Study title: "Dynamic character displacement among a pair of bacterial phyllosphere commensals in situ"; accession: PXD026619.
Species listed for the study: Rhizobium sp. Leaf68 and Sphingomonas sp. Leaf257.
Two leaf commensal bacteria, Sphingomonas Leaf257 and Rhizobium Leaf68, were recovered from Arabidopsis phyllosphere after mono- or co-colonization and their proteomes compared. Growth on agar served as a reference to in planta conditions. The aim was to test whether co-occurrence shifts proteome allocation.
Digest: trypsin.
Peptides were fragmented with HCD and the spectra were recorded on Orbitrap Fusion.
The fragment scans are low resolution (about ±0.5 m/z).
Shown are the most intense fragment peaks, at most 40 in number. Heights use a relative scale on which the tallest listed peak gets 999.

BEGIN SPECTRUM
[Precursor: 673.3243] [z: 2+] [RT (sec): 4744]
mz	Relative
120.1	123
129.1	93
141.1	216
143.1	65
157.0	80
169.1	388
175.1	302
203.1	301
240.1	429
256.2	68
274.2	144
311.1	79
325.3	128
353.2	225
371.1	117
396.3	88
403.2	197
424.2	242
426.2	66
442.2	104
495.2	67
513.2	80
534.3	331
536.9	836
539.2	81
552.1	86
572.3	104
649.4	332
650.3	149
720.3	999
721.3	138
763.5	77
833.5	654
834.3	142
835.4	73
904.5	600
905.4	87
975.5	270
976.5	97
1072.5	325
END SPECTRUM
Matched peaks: 720.3 = y(6) | 536.9 = y(10)(2+) | 833.5 = y(7) | 904.5 = y(8) | 649.4 = y(5) | 534.3 = y(4) | 1072.5 = y(10) | 175.1 = a(2) or y(1) | 203.1 = b(2) | 975.5 = y(9) | 424.2 = b(5)-H2O | 353.2 = b(4)-H2O | 403.2 = y(3) | 650.3 = y(5) 13C | 274.2 = b(3) | 834.3 = y(7) 13C | 721.3 = y(6) 13C | 371.1 = b(4) | 442.2 = b(5) | 572.3 = y(11)(2+) | 976.5 = y(9) 13C | 905.4 = y(8) 13C | 513.2 = b(6) | 256.2 = b(3)-H2O | 495.2 = b(6)-H2O
Best match: SDAPAALADMLDR
Assignment confidence: 0.99
Close rivals: none close
Elemental formula: C55H92N16O21S
Monoisotopic mass: 1344.6344 Da
Measured neutral mass: 1344.634 Da